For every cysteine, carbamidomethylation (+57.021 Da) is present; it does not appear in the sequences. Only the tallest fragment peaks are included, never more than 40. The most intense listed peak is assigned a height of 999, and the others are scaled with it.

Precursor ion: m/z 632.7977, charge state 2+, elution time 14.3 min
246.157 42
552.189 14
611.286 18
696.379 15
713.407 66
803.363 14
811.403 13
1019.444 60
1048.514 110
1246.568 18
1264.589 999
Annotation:
246.157  y2 +AR
713.407  y6
1048.514  y9 +GYD
552.189  b5
1019.444  b9
696.379  y6-NH3
811.403  y7-NH3
1264.589  parent
Matches: {"TDGYDPVRDAR": "90%"}
Modifications: none
Monoisotopic mass: 1263.5844 Da
Error: -2.8 ppm
Cleavages seen: 3 of 10
Source protein: Iron-regulated outer membrane virulence protein (CCNA_01196, A0A0H3C8V7)
Location: 180-190
Neutral mass: 1263.581 Da

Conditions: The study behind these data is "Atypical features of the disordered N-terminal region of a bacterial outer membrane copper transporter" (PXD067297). The specimen is from Caulobacter vibrioides NA1000. The sample: strain: NA1000; medium: PYE. Proteins were cut into peptides with trypsin. The instrument used was timsTOF Pro.